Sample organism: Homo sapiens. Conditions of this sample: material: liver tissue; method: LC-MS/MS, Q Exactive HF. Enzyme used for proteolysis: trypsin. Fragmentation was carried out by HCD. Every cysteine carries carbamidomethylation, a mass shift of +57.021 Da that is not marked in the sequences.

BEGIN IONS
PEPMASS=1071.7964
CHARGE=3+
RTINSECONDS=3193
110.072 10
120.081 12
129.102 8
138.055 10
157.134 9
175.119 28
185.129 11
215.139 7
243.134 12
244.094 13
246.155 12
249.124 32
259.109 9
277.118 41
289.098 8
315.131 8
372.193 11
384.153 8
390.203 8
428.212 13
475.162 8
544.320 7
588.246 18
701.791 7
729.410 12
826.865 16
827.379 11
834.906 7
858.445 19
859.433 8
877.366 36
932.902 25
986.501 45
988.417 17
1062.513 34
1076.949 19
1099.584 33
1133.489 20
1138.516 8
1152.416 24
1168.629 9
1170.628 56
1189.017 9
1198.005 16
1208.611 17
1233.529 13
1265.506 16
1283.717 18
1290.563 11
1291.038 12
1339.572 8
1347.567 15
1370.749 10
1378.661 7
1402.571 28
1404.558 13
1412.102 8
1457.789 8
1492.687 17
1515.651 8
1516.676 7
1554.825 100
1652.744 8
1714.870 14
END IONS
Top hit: EFLENNAELCQPDHIHICDGSEEENGR picked at isotope +1
Conf.: probable, 90%
Modifications: only the fixed ones
Elemental formula: C131H198N40O51S2
Matched intensity: 45%
Cleavages seen: 16 of 26
Taxon: Homo sapiens
Precursor neutral mass: 3212.367 Da (M+1 peak)
Residues whose order the peaks leave open: E1-F2, C10-Q11, P12-D13, C18-D19, G20-G26
Fragment matches:
- 110.07: Imm-H
- 120.08: Imm-F
- 175.12: y1
- 215.14: int LE-28
- 243.13: int LE
- 244.09: int EN
- 249.12: a2
- 259.11: b2-18
- 277.12: b2
- 289.10: int CQ
- 315.13: int NAE
- 372.19: b3-18
- 390.20: b3
- 701.79: y12^2
- 826.87: y14^2
- 877.37: y8
- 932.90: y16^2
- 988.42: y17-17^2
- 1076.95: y18^2
- 1133.49: y19^2
- 1152.42: y10
- 1189.02: y20-18^2
- 1198.01: y20^2
- 1233.53: y21^2
- 1265.51: y11
- 1290.56: y22^2
- 1347.57: y23^2
- 1402.57: y12
- 1412.10: y24^2
- 1515.65: y13
Probable co-eluting peptide: IADQCPSSLAIQENANALAR/2 at m/z 1071.53, with b2 185.13, y2 246.16, b4 428.21, y5 544.32, b5 588.25, y8 858.45, y9 986.50, y10 1099.58, y11 1170.63, y12 1283.72, y13 1370.75, y15 1554.83, y16 1714.87